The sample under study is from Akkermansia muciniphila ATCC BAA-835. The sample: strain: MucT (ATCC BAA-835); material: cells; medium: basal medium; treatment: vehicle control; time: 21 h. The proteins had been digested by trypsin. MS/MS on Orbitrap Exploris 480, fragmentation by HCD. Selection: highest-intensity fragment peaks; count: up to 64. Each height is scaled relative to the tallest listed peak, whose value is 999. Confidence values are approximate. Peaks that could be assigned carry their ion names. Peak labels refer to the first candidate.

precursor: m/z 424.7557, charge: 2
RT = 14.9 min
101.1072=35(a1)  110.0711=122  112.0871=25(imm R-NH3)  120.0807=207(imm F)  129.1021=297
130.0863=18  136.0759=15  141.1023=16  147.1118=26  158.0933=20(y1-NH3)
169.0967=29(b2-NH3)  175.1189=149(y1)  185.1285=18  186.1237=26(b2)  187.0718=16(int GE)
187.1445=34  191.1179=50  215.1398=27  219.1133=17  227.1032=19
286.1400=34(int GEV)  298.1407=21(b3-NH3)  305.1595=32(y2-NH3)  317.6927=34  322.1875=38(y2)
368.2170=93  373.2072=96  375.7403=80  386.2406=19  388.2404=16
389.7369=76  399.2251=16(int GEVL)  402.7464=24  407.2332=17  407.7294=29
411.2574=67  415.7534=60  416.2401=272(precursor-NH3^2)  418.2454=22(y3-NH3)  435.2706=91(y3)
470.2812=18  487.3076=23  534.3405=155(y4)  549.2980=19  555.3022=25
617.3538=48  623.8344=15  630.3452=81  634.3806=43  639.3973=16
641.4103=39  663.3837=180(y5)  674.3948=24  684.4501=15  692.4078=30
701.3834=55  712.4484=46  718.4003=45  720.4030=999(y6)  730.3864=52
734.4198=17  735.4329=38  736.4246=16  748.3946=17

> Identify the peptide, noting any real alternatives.
KGEVLFR, probability 0.99

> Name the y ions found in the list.
y1, y2, y3, y4, y5 and y6.

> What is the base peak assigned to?
The ion y6 gives the peak at m/z 720.4030; it corresponds to the last 6 residues (GEVLFR), charge 1+.

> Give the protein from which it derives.
Efflux transporter, RND family, MFP subunit (Amuc_0219, B2UMB3), residues 113 to 119.